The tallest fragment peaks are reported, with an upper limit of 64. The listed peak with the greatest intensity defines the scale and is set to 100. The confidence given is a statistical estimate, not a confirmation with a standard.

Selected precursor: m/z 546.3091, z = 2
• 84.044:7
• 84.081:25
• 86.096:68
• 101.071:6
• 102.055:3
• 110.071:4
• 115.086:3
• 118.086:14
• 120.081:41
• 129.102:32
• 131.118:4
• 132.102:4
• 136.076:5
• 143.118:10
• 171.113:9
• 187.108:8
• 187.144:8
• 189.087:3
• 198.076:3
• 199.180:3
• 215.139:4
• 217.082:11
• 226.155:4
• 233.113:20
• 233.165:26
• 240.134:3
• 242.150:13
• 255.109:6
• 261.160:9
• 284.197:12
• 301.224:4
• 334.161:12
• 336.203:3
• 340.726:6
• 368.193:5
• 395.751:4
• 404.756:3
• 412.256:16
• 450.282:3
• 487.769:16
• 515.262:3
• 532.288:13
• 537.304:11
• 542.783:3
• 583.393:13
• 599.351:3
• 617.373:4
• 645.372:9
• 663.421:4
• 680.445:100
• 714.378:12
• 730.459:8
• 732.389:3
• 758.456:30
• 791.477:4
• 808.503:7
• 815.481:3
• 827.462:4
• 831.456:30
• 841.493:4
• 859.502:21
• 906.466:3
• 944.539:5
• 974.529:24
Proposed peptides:
- FIDRILTDV - confident
PTMs: none
Formula: C50H82N12O15
Error: +1.3 ppm
Matched intensity: 52%
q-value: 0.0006
Taxon: Homo sapiens
Precursor neutral mass: 1090.604 Da
Stretches of unproven order: D3-R4
Annotated peaks: {"118.086": "y1 +V", "233.113": "y2 +D", "334.161": "y3 +T", "831.456": "y7", "944.539": "y8 +I", "261.160": "b2 +FI", "532.288": "b4 +DR", "645.372": "b5 +I", "758.456": "b6 +L", "859.502": "b7 +T", "974.529": "b8 +D", "487.769": "b8++", "515.262": "b4-NH3", "841.493": "b7-H2O", "233.165": "a2", "617.373": "a5", "730.459": "a6", "537.304": "prec-H2O++", "187.144": "internal LT-CO", "189.087": "internal TD-CO", "215.139": "internal LT", "217.082": "internal TD", "86.096": "imm. L/I", "120.081": "imm. F"}
Probable second peptide in the scan: GLLQPPVRIV [z=2] - b2 171.113, b3 284.197, b4 412.256, y5 583.393, y6 680.445, y7 808.503

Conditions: The biological source of the sample is Homo sapiens. Experimental condition: run type: fraction series; strain: SK-N-MC expressing HLA-A*02:01; material: cells; health: Ewing sarcoma; treatment: interferon gamma; dose: 100 IU/mL; time: 24 h; extract: HLA class I peptides (bb7.2 immunoprecipitation); fraction: 6. There was no protease digestion in this experiment. Instrument: Orbitrap Fusion, HCD.